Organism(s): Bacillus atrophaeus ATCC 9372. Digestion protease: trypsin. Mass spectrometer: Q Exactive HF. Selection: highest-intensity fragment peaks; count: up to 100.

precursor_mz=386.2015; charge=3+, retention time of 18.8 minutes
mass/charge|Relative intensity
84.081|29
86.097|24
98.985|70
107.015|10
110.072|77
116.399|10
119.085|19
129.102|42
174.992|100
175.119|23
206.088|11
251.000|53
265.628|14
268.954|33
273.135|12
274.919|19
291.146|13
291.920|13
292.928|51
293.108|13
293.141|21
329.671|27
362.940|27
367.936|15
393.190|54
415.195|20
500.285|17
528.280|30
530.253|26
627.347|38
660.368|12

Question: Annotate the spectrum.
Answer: y1 175.119, y3 393.190, y4 530.253, y4++ 265.628, b3 415.195, b4 528.280, b5 627.347, a4 500.285, imm L/I 86.097, imm H 110.072

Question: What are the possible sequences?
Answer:
- EREIVHSMR, probability 99%

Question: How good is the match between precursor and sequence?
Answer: Since the calculated m/z is 386.2012, the error works out to +0.7 ppm.